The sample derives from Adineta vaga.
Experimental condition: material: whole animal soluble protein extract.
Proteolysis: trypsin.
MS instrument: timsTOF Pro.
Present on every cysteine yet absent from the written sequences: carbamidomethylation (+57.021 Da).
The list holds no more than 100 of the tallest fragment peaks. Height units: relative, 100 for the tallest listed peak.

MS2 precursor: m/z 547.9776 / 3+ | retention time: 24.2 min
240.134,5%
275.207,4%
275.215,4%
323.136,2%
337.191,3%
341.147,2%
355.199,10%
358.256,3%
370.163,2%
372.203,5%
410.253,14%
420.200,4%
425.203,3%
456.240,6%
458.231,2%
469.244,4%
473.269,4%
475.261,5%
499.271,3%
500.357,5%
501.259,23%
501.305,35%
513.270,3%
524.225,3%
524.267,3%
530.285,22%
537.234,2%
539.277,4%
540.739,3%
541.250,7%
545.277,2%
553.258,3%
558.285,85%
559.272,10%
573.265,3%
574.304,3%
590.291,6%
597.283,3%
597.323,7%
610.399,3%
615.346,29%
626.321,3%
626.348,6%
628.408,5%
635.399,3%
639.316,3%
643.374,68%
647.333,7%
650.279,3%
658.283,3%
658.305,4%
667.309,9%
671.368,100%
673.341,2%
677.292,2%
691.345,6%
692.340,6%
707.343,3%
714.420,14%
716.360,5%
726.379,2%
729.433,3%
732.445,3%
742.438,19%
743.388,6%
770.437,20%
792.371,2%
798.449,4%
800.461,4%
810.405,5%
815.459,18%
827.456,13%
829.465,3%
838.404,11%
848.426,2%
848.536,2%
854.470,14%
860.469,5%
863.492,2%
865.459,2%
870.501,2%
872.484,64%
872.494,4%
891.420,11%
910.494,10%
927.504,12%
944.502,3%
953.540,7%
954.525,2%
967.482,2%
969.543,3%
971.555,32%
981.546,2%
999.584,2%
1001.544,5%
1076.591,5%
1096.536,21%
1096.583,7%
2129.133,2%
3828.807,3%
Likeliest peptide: RLACGIVGTVNPEKK (very high, 99%)
Molecular formula: C70H124N22O21S
Monoisotopic mass: 1640.9032 Da
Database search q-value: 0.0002
Precursor neutral mass: 1640.911 Da
Annotated peaks:
275.207 y2+
323.136 NPE-H2O internal
341.147 NPE internal
355.199 PEK internal
456.240 b9-NH3++
469.244 NPEK internal
473.269 a4+
501.259 b4+
501.305 y4+
530.285 a5+
541.250 b5-NH3+
558.285 b5+
615.346 y5+
643.374 a6+
671.368 b6+
714.420 y6+
742.438 a7+
770.437 b7+
815.459 y7+
827.456 b8+
854.470 y8-H2O+
872.484 y8+
910.494 b9-H2O+
953.540 y9-H2O+
954.525 y9-NH3+
971.555 y9+